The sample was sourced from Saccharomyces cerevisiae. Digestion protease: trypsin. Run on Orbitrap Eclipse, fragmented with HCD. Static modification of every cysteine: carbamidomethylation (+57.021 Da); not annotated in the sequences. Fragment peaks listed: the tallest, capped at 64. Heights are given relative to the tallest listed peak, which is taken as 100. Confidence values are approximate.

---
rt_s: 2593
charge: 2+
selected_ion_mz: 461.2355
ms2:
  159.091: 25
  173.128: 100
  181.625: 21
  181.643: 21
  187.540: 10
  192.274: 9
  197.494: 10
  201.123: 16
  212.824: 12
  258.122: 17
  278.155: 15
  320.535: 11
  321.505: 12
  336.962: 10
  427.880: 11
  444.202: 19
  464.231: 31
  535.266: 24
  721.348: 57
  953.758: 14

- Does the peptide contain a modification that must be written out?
  Negative.

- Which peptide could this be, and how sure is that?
  TVWAWMK (0.98)

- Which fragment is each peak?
  y2+ = 278.155 | y3+ = 464.231 | y4+ = 535.266 | y5+ = 721.348 | b2+ = 201.123 | a2+ = 173.128 | internal WA = 258.122 | internal WAW = 444.202 | immonium W = 159.091

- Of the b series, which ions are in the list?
  b2.

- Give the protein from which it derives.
  V-type proton ATPase subunit d (VMA6, P32366), residues 308 to 314.

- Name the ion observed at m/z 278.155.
  The identity of the m/z 278.155 peak is y2+: the last 2 residues (MK), charge 1+.